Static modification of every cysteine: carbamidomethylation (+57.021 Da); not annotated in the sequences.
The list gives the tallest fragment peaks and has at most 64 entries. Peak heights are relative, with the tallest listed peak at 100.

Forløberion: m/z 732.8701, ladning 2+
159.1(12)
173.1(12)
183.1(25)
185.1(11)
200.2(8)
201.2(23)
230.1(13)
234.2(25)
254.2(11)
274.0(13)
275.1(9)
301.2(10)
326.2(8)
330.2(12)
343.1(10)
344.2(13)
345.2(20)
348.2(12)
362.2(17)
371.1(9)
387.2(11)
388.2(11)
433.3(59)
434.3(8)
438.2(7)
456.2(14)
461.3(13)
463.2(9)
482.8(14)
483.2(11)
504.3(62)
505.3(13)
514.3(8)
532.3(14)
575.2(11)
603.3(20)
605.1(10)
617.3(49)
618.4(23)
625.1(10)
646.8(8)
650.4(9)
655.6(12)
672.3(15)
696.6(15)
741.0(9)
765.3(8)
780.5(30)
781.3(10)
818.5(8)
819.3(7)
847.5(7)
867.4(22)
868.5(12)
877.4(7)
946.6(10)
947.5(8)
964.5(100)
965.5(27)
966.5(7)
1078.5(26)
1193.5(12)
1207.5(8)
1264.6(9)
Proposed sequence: ISADNPSYLAAQSK
Match probability: 0.99
Modified residues: none
Formula: C63H101N17O23
Calculated monoisotopic mass: 1463.7256 Da
Precursor mass error: +0.0 ppm
Backbone bonds with an ion: 11 of 13
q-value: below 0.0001
Protein match: Uncharacterized protein (Tery_3829, Q10Y02)
Protein positions: 342-355
Organism: Trichodesmium erythraeum
Precursor neutral mass: 1463.726 Da
Peak annotations: 234.2 is y_2, 362.2 is y_3, 433.3 is y_4, 504.3 is y_5, 617.3 is y_6, 780.5 is y_7, 867.4 is y_8, 964.5 is y_9, 482.8 is y_9²⁺, 1078.5 is y_10, 1193.5 is y_11, 1264.6 is y_12, 201.2 is b_2, 387.2 is b_4, 344.2 is y_3-H2O, 345.2 is y_3-NH3, 946.6 is y_9-H2O, 183.1 is b_2-H2O, 254.2 is b_3-H2O, 483.2 is b_5-H2O, 173.1 is a_2, 505.3 is y_5+i, 618.4 is y_6+i, 781.3 is y_7+i, 868.5 is y_8+i, 965.5 is y_9+i

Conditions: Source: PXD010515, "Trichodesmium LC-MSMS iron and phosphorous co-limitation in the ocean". Taxon: Trichodesmium erythraeum IMS101. Sample conditions: strain: IMS101. The proteins had been digested by trypsin. MS used: Orbitrap Fusion. Low-resolution MS/MS; allow 0.5 m/z on fragment masses.